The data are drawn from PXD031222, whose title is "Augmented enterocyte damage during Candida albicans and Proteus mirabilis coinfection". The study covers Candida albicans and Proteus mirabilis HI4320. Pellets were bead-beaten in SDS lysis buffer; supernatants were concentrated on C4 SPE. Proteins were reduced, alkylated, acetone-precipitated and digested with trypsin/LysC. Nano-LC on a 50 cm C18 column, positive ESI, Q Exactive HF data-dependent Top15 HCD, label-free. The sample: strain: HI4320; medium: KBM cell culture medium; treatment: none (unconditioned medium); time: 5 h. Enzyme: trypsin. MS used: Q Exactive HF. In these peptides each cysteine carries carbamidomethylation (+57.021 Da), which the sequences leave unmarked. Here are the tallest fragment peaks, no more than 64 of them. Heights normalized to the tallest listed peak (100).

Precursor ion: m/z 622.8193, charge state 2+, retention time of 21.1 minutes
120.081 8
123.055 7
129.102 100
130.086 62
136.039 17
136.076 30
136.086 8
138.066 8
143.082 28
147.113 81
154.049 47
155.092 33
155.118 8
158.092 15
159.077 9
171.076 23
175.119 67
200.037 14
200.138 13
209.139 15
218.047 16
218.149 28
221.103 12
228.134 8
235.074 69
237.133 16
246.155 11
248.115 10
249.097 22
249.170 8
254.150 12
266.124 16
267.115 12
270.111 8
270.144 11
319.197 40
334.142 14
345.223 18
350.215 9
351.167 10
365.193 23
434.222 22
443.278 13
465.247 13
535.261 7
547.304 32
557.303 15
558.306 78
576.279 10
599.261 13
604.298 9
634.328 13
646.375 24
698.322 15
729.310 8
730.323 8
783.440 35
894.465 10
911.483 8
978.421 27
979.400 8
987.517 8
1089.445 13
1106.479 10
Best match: SM[Oxidation]VQHVIDTAK, very high
From protein: Bifunctional protein GlmU (glmU, B4F0E9); Protein positions: 34-44; Precursor neutral mass: 1243.624 Da; Residues the ladder does not order: S1-M2
Labelled peaks:
mz,ion
129.102,y1-H2O
130.086,y1-NH3
147.113,y1
171.076,b2-CH4SO
200.138,y2-H2O
218.149,y2
235.074,b2
270.144,b3-CH4SO
319.197,y3
334.142,b3
350.215,internal-HVI
365.193,internal-VQH
434.222,y4
465.247,internal-HVID
535.261,b5-CH4SO
547.304,y5
599.261,b5
634.328,b6-CH4SO
646.375,y6
698.322,b6
783.440,y7
894.465,y8-NH3
911.483,y8